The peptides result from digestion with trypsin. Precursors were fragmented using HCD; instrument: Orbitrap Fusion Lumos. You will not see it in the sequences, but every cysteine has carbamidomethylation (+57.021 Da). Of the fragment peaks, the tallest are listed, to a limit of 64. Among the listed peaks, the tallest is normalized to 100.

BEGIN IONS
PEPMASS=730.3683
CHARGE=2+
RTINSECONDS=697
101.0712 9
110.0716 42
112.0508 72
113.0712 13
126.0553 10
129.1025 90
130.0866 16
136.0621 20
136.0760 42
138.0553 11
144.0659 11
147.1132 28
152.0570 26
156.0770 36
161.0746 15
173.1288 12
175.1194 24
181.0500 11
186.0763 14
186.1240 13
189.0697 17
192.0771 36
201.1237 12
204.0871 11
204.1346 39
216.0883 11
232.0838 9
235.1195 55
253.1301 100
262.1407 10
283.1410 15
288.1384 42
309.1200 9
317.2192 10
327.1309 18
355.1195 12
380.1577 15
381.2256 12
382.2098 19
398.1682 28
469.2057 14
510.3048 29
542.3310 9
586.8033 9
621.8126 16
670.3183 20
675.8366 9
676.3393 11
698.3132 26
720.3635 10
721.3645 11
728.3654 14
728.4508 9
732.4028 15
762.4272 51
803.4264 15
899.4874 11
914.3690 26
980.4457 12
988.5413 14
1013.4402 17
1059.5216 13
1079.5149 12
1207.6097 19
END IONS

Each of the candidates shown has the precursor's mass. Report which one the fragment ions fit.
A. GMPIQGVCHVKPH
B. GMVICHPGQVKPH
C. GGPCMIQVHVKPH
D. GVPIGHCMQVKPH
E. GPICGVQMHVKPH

Option B. Matching the b and y ions to the spectrum gives 7 for A, 13 for B, 6 for C, 6 for D and 6 for E.

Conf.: high
Assigned peaks: 101.0712 = Imm-Q; 110.0716 = Imm-H; 156.0770 = y1; 161.0746 = a2; 189.0697 = b2; 235.1195 = y2-H2O; 253.1301 = y2; 283.1410 = int. PGQ; 288.1384 = b3; 381.2256 = y3; 382.2098 = int. PGQV; 510.3048 = int. PGQVK; 586.8033 = y10++; 670.3183 = a6; 698.3132 = b6; 721.3645 = parent-H2O++; 762.4272 = y7; 899.4874 = y8; 980.4457 = b9; 1059.5216 = y9; 1079.5149 = b10; 1207.6097 = b11